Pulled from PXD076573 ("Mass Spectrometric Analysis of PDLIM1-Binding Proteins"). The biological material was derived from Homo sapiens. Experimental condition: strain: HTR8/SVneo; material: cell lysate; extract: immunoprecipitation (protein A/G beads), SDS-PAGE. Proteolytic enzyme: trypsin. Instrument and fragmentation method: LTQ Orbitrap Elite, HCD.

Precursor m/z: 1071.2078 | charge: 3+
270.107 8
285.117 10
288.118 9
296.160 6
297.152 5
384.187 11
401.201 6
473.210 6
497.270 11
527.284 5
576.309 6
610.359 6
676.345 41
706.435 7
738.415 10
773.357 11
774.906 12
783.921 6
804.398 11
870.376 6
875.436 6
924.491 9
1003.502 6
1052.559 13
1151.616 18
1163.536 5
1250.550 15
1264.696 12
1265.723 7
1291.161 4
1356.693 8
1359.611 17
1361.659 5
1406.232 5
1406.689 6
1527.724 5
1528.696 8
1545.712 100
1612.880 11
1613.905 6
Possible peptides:
1. SPAQILQWQVLSNTVPAKSC(+57.02)QAQPTTMAR | very likely
PTMs: carbamidomethylation on C20 | Molecular formula: C138H227N41O43S2 | Monoisotopic mass: 3210.6278 Da | Precursor mass error: -8.2 ppm | Share of listed intensity explained: 39% | From protein: Kappa-casein (CSN3, P02668) | Residues: 90-118 | Protein's organism: Bos taurus | Observed mass: 3210.602 Da | Order taken from the database: S1-Q4, S12-K18, P24-R29
Explained peaks: 384.187: b4, 497.270: b5, 610.359: b6, 676.345: y6, 738.415: b7, 804.398: y7, 875.436: y8, 924.491: b8, 1003.502: y9, 1052.559: b9, 1151.616: b10, 1163.536: y10, 1250.550: y11, 1264.696: b11, 1406.232: y25-NH3^2+